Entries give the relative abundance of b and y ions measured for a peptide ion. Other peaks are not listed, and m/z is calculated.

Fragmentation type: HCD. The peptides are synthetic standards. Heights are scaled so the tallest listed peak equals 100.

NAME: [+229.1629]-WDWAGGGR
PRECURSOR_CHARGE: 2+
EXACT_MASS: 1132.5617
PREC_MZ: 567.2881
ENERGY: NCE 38
M/Z,height,label
175.119,31,y_1
232.140,4,y_2
289.162,5,y_3
346.183,12,y_4
416.250,16,b_1
417.220,13,y_5
531.276,81,b_2
603.300,100,y_6
717.356,19,b_3
718.327,22,y_7
788.393,12,b_4
845.414,7,b_5
902.436,6,b_6
959.457,8,b_7

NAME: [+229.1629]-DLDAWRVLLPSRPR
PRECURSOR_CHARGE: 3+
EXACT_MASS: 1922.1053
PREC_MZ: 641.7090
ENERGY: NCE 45
M/Z,height,label
175.119,58,y_1
272.172,29,y_2
306.682,2,y_5++
345.197,36,b_1
458.281,13,b_2
469.301,4,y_8++
493.766,21,b_6++
543.301,7,b_7++
573.308,100,b_3
599.843,13,b_8++
612.358,15,y_5
640.391,3,y_10++
644.345,60,b_4
656.385,13,b_9++
675.909,5,y_11++
725.442,6,y_6
748.427,5,b_11++
826.478,3,b_12++
830.425,15,b_5
838.526,6,y_7
937.594,5,y_8

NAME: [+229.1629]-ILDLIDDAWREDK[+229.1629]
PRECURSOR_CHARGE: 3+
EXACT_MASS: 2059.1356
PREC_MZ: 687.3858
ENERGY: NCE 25
M/Z,height,label
343.254,10,b_1
376.276,18,y_1
456.338,5,b_2
491.303,4,y_2
517.285,100,y_6++
571.365,29,b_3
574.799,86,y_7++
620.345,8,y_3
632.312,2,y_8++
684.449,5,b_4
688.854,3,y_9++
720.906,6,b_10++
745.396,51,y_10++
785.427,4,b_11++
797.533,3,b_5
802.910,7,y_11++
842.941,23,b_12++
859.452,21,y_12++
912.560,30,b_6
1027.587,33,b_7

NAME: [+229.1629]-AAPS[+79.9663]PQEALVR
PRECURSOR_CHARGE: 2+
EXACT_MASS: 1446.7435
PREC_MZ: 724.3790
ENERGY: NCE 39
M/Z,height,label
175.119,56,y_1
274.187,7,y_2
301.207,99,b_1
372.244,100,b_2
387.271,7,y_3
406.735,2,y_7++
458.309,38,y_4
469.297,4,b_3
587.351,8,y_5
636.296,5,b_4
715.410,6,y_6
812.462,52,y_7

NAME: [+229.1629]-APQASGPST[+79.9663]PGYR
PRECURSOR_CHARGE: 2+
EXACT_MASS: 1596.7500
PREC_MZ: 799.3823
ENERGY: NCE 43
M/Z,height,label
175.119,39,y_1
301.207,57,b_1
338.182,4,y_2
395.204,2,y_3
398.260,5,b_2
492.257,100,y_4
526.319,16,b_3
597.356,10,b_4
684.388,10,b_5
741.409,21,b_6

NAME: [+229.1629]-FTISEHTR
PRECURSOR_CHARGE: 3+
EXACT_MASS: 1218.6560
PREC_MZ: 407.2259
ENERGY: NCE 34
M/Z,height,label
175.119,22,y_1
207.116,21,y_3++
271.638,2,y_4++
276.167,27,y_2
315.154,9,y_5++
377.239,47,b_1
413.226,42,y_3
472.756,1,b_6++
478.286,100,b_2
542.268,19,y_4
591.370,20,b_3
629.300,50,y_5
678.402,9,b_4
742.384,3,y_6
807.445,6,b_5
843.432,2,y_7

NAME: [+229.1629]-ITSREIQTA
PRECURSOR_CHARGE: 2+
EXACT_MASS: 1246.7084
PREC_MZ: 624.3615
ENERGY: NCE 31
M/Z,height,label
191.103,48,y_2
319.161,15,y_3
343.254,62,b_1
344.221,16,b_4++
408.742,46,b_5++
444.302,12,b_2
465.285,23,b_6++
529.314,100,b_7++
531.334,6,b_3
579.838,88,b_8++
687.435,2,b_4
717.389,3,y_6
804.421,8,y_7
816.478,3,b_5
905.469,42,y_8
929.562,6,b_6
1057.620,7,b_7

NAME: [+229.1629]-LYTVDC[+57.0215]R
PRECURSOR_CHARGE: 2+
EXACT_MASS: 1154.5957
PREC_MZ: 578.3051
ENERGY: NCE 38
M/Z,height,label
175.119,8,y_1
335.150,100,y_2
343.254,14,b_1
450.177,1,y_3
506.318,6,b_2
607.365,7,b_3
650.293,1,y_5
706.434,3,b_4
813.356,3,y_6
821.461,19,b_5

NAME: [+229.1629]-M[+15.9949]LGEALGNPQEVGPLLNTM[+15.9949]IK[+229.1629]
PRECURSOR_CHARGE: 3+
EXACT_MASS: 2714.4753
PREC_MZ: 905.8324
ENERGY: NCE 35
M/Z,height,label
376.276,67,y_1
377.206,4,b_1
489.360,25,y_2
587.857,8,y_8++
616.368,4,y_9++
636.395,12,y_3
676.354,21,b_4
737.443,17,y_4
747.391,33,b_5
851.486,33,y_5
860.475,29,b_6
917.496,25,b_7
964.570,12,y_6
1031.539,100,b_8
1174.707,21,y_8
1231.728,29,y_9
1256.651,4,b_10
1330.797,8,y_10
1385.693,8,b_11
1459.839,8,y_11
1484.762,4,b_12
1541.783,4,b_13

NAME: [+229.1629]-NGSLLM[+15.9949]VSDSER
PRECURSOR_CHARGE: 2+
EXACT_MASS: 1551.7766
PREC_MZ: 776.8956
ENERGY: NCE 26
M/Z,height,label
175.119,39,y_1
304.162,4,y_2
344.213,17,b_1
391.194,100,y_3
488.267,9,b_3
593.253,12,y_5
601.351,19,b_4
692.321,5,y_6
714.435,25,b_5
839.356,7,y_7
861.470,15,b_6
952.440,7,y_8
960.539,12,b_7
1162.598,49,b_9
1209.578,16,y_11
1378.672,28,b_11

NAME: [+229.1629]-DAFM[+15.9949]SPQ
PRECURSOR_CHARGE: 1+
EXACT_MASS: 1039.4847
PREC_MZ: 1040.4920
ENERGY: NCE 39
M/Z,height,label
147.076,11,y_1
244.129,38,y_2
331.161,4,y_3
345.197,100,b_1
416.234,98,b_2
563.303,85,b_3
710.338,8,b_4
797.370,2,b_5

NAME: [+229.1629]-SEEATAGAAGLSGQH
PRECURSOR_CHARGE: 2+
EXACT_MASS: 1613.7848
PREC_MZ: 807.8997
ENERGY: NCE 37
M/Z,height,label
156.077,100,y_1
284.135,3,y_2
317.202,7,b_1
341.157,15,y_3
428.189,23,y_4
446.245,11,b_2
541.273,3,y_5
575.287,20,b_3
598.294,9,y_6
646.325,20,b_4
669.331,5,y_7
740.369,2,y_8
747.372,20,b_5
797.390,4,y_9
818.409,21,b_6
868.427,2,y_10
875.431,33,b_7
946.468,30,b_8
969.475,1,y_11
1017.505,22,b_9
1074.526,29,b_10
1187.611,9,b_11
1274.643,5,b_12
1331.664,5,b_13
1459.723,4,b_14

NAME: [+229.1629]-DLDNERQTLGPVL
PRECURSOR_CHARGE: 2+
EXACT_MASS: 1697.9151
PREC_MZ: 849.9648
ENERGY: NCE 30
M/Z,height,label
231.170,5,y_2
328.223,26,y_3
345.197,59,b_1
385.245,20,y_4
458.281,14,b_2
486.751,13,b_6++
498.329,3,y_5
550.780,9,b_7++
573.308,78,b_3
599.376,3,y_6
601.304,20,b_8++
657.846,33,b_9++
686.357,46,b_10++
687.351,8,b_4
727.435,1,y_7
734.883,37,b_11++
784.418,100,b_12++
816.394,17,b_5
883.536,16,y_8
972.495,4,b_6
1012.579,4,y_9
1100.553,1,b_7
1126.621,37,y_10
1201.601,3,b_8
1241.648,9,y_11
1314.685,7,b_9
1354.733,22,y_12
1371.707,8,b_10